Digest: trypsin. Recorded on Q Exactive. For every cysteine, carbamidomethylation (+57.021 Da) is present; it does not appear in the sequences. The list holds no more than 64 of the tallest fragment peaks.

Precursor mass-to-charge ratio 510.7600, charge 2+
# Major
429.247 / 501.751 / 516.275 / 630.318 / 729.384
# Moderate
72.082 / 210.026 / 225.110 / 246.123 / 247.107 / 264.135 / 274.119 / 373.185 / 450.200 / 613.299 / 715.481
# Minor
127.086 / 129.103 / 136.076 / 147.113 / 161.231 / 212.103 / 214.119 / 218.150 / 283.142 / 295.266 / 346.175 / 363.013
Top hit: QYVNSPNAK
Match confidence: very high, 99%
Modified residues: none
Calculated mass: 1019.5036 Da
Mass error: +1.8 ppm
Explained intensity: 82%
Bonds covered: 6 of 8
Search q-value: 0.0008
Precursor neutral mass: 1019.505 Da
Residues whose order the peaks leave open: Q1-Y2, P6-N7
Peak assignments: 147.113 -> y1 | 218.150 -> y2 | 429.247 -> y4 | 516.275 -> y5 | 630.318 -> y6 | 729.384 -> y7 | 129.103 -> y1-H2O | 613.299 -> y6-NH3 | 274.119 -> b2-H2O | 373.185 -> b3-H2O | 264.135 -> a2 | 501.751 -> precursor-H2O(2+) | 212.103 -> internal PN | 214.119 -> internal VN | 283.142 -> internal PNA | 72.082 -> immonium V | 136.076 -> immonium Y